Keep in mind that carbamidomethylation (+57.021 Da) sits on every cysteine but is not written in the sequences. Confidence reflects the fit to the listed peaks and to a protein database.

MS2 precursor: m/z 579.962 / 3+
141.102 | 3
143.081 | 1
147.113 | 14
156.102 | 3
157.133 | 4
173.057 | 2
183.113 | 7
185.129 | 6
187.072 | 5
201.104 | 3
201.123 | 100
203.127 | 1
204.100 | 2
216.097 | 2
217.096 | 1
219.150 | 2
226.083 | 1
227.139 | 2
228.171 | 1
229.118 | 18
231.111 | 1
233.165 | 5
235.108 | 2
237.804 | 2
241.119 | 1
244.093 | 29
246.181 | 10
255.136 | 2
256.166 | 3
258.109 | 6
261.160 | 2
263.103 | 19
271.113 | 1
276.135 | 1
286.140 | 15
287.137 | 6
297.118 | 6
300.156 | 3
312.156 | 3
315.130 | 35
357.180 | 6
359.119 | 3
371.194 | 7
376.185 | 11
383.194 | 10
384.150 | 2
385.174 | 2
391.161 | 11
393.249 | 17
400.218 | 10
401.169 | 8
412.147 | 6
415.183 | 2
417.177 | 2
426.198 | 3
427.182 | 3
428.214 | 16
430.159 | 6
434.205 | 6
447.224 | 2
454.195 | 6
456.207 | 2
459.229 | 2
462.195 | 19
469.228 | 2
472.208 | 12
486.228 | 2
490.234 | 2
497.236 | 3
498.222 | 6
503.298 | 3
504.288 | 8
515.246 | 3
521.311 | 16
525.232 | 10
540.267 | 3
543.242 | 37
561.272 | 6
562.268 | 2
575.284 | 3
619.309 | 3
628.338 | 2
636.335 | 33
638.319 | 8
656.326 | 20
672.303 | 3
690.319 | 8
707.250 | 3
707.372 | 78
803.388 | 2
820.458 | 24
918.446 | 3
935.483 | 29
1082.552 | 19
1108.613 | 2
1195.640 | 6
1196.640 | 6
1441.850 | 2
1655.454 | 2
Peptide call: DLGDAALFDIADQFVK - very strong, 99%
Modifications: none; Molecular formula: C79H120N18O26; Calculated mass: 1736.8621 Da; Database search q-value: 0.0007; Species: Bdellovibrio bacteriovorus; Measured neutral mass: 1736.864 Da; Order taken from the database: D1-L2
Labelled peaks: 143.081 [int AA], 147.113 [y1], 157.133 [int AL-CO], 173.057 [int GD], 185.129 [int AL], 187.072 [int DA], 201.123 [a2], 216.097 [int DQ-CO], 228.171 [y2-H2O], 229.118 [b2], 235.108 [int FD-CO], 244.093 [int DQ], 246.181 [y2], 256.166 [int AAL], 258.109 [int DAA], 261.160 [y4(2+)], 263.103 [int FD], 276.135 [int QF], 286.140 [b3], 300.156 [int DIA], 315.130 [int ADQ], 357.180 [int LGDA], 371.194 [int DAAL], 376.185 [int LFD], 391.161 [int DQF], 393.249 [y3], 401.169 [b4], 415.183 [int DIAD], 428.214 [int IADQ], 447.224 [int ALFD], 454.195 [b5-H2O], 462.195 [int ADQF], 472.208 [b5], 490.234 [int DQFV], 503.298 [y4-H2O], 515.246 [a6], 521.311 [y4], 525.232 [b6-H2O], 543.242 [b6], 619.309 [y5-NH3], 636.335 [y5], 638.319 [b7-H2O], 656.326 [b7], 707.372 [y6], 803.388 [b8], 820.458 [y7], 935.483 [y8], 1082.552 [y9], 1195.640 [y10], 1196.640 [y10+i]

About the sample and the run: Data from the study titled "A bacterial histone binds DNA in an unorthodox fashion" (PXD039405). Experimental condition: organism: Bdellovibrio bacteriovorus; material: cells; extract: whole cell extract; method: Q Exactive, HCD, 120 min gradient. Protease for the digest: trypsin. Fragmentation was carried out by HCD.